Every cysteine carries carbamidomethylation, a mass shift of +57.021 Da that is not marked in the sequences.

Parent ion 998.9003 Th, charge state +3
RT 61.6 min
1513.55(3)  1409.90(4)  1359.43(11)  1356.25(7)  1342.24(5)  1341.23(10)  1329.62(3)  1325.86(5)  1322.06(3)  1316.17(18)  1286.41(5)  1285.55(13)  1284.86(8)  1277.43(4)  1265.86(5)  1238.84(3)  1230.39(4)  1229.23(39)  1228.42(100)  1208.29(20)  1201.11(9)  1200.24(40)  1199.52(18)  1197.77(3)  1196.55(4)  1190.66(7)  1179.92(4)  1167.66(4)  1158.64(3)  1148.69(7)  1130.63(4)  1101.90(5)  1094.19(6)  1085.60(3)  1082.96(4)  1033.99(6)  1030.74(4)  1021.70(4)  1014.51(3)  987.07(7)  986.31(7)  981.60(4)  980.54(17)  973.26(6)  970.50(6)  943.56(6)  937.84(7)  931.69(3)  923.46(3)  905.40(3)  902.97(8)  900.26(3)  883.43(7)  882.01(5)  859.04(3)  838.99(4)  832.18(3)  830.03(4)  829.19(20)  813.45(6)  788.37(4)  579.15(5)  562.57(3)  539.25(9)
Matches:
  IAQIIGPVLDVAFPPGKM(ox)PNIYNALVVK picked at isotope +1, probable
PTMs: oxidation on M18
Formula: C141H229N33O36S
Matched intensity: 34%
Source protein: ATP synthase subunit beta, chloroplastic (atpB, P19366)
Residues whose order the peaks leave open: I1-Q3, P7-F13, P14-K17, P19-K28
Peak annotations:
- y10, 1130.63
- y15^2, 829.19
- y22^2, 1199.52
- y23^2 +G, 1228.42
- y24^2 +I, 1284.86
- y25^2 +I, 1341.23
- b5, 539.25
- b17^2, 859.04
- b25-H2O^2, 1316.17

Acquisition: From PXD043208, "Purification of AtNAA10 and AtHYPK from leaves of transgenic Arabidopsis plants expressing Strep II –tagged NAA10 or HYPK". In terms of species, the sample is from Arabidopsis thaliana. Recorded for this sample: material: leaf; time: 6 weeks after germination; medium: soil, short-day; extract: Strep-Tactin XT affinity pull-down eluate. Proteins were proteolysed with trypsin. MS2 spectra: CID, acquired on Q Exactive HF. Expect fragment mass errors of up to 0.5 m/z.